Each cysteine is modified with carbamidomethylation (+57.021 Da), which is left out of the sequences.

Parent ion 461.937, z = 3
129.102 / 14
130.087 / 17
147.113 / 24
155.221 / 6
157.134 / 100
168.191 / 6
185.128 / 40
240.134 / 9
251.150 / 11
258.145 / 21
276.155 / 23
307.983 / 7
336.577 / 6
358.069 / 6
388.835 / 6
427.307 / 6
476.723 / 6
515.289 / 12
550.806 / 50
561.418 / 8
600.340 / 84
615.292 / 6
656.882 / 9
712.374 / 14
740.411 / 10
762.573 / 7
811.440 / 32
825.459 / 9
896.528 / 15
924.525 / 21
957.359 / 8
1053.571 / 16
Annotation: y1 (147.11), y2 (276.16), y9²⁺ (515.29), y10²⁺ (550.81), y11²⁺ (600.34), y12²⁺ (656.88), b2 (185.13), b9 (924.53), y1-H2O (129.10), y1-NH3 (130.09), y2-H2O (258.15), a2 (157.13), a9 (896.53)
ID: ALVAARIDNAIEK
Confidence in the match: 0.99
Not ruled out: none found
Mods: none
Monoisotopic mass: 1382.7882 Da
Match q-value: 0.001
From protein: Protein MAK16 homolog (LOC113507314, A0A7E5WYN5)
Residues: 151-163
Taxon: Trichoplusia ni

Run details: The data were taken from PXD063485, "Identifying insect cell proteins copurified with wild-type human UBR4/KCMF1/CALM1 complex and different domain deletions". The sample was taken from Trichoplusia ni. Experimental condition: strain: High Five cells; material: purified recombinant human UBR4/KCMF1/CALM1 complex with copurified insect proteins; extract: HisTrap affinity and size-exclusion purification. Protein digestion was performed with trypsin. Data were collected with HCD fragmentation on Orbitrap Exploris 480.